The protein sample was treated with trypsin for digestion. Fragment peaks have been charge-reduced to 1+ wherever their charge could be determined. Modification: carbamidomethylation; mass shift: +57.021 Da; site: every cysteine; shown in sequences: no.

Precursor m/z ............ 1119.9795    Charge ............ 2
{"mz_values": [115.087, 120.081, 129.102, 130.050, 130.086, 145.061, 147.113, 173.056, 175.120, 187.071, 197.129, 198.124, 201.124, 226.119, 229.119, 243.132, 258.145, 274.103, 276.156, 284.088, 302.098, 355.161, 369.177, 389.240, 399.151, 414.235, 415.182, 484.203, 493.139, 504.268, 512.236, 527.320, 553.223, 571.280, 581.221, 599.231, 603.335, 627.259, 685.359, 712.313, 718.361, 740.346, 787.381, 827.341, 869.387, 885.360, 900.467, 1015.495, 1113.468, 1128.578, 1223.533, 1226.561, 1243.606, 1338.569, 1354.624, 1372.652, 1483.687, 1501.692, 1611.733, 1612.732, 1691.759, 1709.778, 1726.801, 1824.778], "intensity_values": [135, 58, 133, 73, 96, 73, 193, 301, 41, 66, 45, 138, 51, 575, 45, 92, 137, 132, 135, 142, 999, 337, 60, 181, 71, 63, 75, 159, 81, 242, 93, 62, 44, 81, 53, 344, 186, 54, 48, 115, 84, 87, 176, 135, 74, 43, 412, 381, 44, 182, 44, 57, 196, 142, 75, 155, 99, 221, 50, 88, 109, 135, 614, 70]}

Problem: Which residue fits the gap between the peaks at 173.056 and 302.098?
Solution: A residue mass of 129.043, that of glutamate (E), matches the observed gap of 129.042.

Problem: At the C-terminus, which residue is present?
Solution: K = lysine.

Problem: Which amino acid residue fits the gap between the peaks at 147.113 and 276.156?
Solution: For a gap of 129.043, the match is glutamate (E), with residue mass 129.043.

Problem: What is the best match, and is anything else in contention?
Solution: DGELPQEEDIDLS(ph)DVDLEK 99%

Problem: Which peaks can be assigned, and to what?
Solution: 147.113 y_1 +K, 276.156 y_2 +E, 389.240 y_3 +L, 504.268 y_4 +D, 603.335 y_5 +V, 718.361 y_6 +D, 885.360 y_7 +S(ph), 1113.468 y_9 +DL, 1226.561 y_10 +I, 1824.778 y_15, 173.056 b_2 +DG, 302.098 b_3 +E, 415.182 b_4 +L, 512.236 b_5 +P, 129.102 y_1-H2O, 130.086 y_1-NH3, 258.145 y_2-H2O, 787.381 y_7-H3PO4, 900.467 y_8-H3PO4, 1015.495 y_9-H3PO4, 1128.578 y_10-H3PO4, 1243.606 y_11-H3PO4, 1372.652 y_12-H3PO4, 1501.692 y_13-H3PO4, 1726.801 y_15-H3PO4, 284.088 b_3-H2O, 145.061 a_2, 274.103 a_3, 187.071 internal GE, 198.124 internal PQ-CO, 201.124 internal DI-CO, 226.119 internal PQ, 229.119 internal DI, 243.132 internal EL, 355.161 internal PQE, 484.203 internal PQEE, 599.231 internal PQEED, 712.313 internal PQEEDI